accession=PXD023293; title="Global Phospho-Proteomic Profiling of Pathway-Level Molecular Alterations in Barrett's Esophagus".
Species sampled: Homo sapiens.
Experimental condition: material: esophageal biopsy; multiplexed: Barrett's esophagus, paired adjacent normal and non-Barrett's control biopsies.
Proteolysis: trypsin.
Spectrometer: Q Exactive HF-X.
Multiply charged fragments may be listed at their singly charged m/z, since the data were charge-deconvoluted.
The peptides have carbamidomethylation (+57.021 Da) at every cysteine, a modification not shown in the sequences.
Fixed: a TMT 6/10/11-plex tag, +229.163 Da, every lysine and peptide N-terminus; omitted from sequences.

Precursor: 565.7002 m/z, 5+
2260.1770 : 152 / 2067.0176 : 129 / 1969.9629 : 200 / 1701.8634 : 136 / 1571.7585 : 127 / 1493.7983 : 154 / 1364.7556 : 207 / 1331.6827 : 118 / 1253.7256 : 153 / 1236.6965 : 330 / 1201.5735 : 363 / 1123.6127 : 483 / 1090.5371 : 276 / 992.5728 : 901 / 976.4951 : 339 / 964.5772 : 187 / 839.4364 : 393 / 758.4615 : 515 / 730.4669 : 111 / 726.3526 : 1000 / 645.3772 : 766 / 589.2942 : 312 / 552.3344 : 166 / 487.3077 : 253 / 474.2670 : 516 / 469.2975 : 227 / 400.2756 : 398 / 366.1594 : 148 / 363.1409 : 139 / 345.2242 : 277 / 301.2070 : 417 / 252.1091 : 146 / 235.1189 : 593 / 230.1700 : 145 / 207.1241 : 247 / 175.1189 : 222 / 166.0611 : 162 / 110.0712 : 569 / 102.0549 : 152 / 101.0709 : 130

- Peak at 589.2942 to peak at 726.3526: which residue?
  Observed difference: 137.0584. Matching residue: histidine (H). Residue mass: 137.0589.

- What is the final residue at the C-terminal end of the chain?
  R (arginine).

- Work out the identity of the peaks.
  m/z 175.1189: y1
m/z 345.2242: y3
m/z 474.2670: y4
m/z 589.2942: y5
m/z 726.3526: y6
m/z 839.4364: y7
m/z 976.4951: y8
m/z 1090.5371: y9
m/z 1331.6827: y11
m/z 1701.8634: y14
m/z 1969.9629: y16
m/z 2067.0176: y17
m/z 301.2070: b1
m/z 400.2756: b2
m/z 487.3077: b3
m/z 645.3772: b5
m/z 758.4615: b6
m/z 992.5728: b8
m/z 1123.6127: b9
m/z 1236.6965: b10
m/z 1364.7556: b11
m/z 1493.7983: b12
m/z 1201.5735: y10-NH3
m/z 1571.7585: y13-NH3
m/z 469.2975: b3-H2O
m/z 730.4669: a6
m/z 964.5772: a8
m/z 207.1241: PH-CO internal
m/z 235.1189: PH internal
m/z 252.1091: NH internal
m/z 366.1594: PHM internal
m/z 101.0709: imm(Q)
m/z 102.0549: imm(E)
m/z 110.0712: imm(H)
m/z 230.1700: cleaved tag

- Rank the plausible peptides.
  AVSTGLPHMIQELQNHIHDEGLR
Certainty: firm, 99%
Competing matches: none

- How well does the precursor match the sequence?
  Theory gives m/z 565.7003; the error is then -0.2 ppm.

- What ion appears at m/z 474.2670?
  The identity of the m/z 474.2670 peak is y4: the last 4 residues (EGLR), charge 1+.

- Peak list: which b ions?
  b1, b2, b3, b5, b6, b8, b9, b10, b11 and b12.